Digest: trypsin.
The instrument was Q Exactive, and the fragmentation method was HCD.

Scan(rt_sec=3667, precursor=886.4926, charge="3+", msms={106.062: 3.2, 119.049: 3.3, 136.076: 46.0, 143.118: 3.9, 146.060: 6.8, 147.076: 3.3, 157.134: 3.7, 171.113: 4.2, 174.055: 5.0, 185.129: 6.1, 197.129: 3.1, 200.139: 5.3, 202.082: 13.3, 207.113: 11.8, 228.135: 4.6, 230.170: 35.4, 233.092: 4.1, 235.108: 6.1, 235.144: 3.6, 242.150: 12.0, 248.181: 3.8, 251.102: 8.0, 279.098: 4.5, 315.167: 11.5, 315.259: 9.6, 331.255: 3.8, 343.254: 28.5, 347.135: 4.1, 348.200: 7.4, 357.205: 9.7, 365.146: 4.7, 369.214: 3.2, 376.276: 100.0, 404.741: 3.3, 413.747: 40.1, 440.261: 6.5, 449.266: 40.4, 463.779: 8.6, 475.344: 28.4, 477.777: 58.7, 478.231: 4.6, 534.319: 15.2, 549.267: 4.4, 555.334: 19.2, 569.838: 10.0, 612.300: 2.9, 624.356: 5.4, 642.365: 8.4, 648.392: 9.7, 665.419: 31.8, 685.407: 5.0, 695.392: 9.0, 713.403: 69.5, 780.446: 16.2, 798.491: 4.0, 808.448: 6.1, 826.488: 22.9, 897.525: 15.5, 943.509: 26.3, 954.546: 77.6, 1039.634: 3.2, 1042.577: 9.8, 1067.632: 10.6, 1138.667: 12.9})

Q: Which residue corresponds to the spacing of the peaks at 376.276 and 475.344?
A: The step is 99.068; valine (V) has residue mass 99.068 and matches it.

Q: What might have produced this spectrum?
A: (tmt)-LPDSALAGLAYSNLVYDW(kyn)VK(tmt) (90%)

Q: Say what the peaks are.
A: {"Imm-Y": 136.076, "internal-GL-CO": 143.118, "internal-AL-CO": 157.134, "internal-GL": 171.113, "internal-AL": 185.129, "internal-NL-CO": 200.139, "internal-SN": 202.082, "internal-AY-CO": 207.113, "internal-NL": 228.135, "whole tag": 230.170, "internal-YS-H2O": 233.092, "internal-AY": 235.108, "internal-LAG": 242.150, "internal-YS": 251.102, "internal-YD": 279.098, "internal-SNL": 315.167, "a1+": 315.259, "b1+": 343.254, "internal-YSN-H2O": 347.135, "internal-YSN": 365.146, "y1+": 376.276, "y2+": 475.344, "internal-YSNL": 478.231, "b3+": 555.334, "b4-H2O+": 624.356, "b4+": 642.365, "y3-NH3+": 648.392, "y3+": 665.419, "a5+": 685.407, "b5-H2O+": 695.392, "b5+": 713.403, "y4+": 780.446, "a6+": 798.491, "b6+": 826.488, "b7+": 897.525, "y5+": 943.509, "b8+": 954.546, "a9+": 1039.634, "y6+": 1042.577, "b9+": 1067.632, "b10+": 1138.667}

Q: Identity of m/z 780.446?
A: m/z 780.446 is identified as y4+, representing the last 4 residues (DWVK), charge 1+.

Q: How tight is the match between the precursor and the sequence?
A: Calculated m/z 886.4912 implies an error of +1.6 ppm.